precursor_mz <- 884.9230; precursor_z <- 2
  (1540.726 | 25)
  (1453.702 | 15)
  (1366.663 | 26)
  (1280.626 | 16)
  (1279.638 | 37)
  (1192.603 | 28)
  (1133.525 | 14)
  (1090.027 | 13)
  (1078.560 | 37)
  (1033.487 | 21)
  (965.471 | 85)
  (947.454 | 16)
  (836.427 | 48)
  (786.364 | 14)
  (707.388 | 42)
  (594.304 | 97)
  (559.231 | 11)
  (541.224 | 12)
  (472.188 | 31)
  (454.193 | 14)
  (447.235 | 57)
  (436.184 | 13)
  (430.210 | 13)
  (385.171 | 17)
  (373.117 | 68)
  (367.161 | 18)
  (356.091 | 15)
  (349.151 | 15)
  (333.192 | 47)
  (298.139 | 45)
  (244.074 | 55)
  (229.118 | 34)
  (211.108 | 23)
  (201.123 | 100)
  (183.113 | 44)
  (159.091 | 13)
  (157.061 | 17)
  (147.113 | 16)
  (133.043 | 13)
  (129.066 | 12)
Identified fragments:
201.12  a2
594.30  y4
965.47  y7
447.24  y3
836.43  y6
333.19  y2
298.14  b3-H2O
707.39  y5
1078.56  y8
1279.64  y10
229.12  b2
1192.60  y9
1366.66  y11
1540.73  y13
211.11  b2-H2O
385.17  b4-H2O
147.11  y1
947.45  y7-H2O
1453.70  y12
786.36  b8-H2O
430.21  y3-NH3
159.09  imm W
559.23  b6-H2O
Best match: EVSSSSNLEEIFNWK (prob. 99%)
Modifications: none | Molecular formula: C78H117N19O28 | Intensity explained: 68%

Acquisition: The sample under study is from Homo sapiens. Digestion was done with trypsin. Method used for fragmentation: HCD.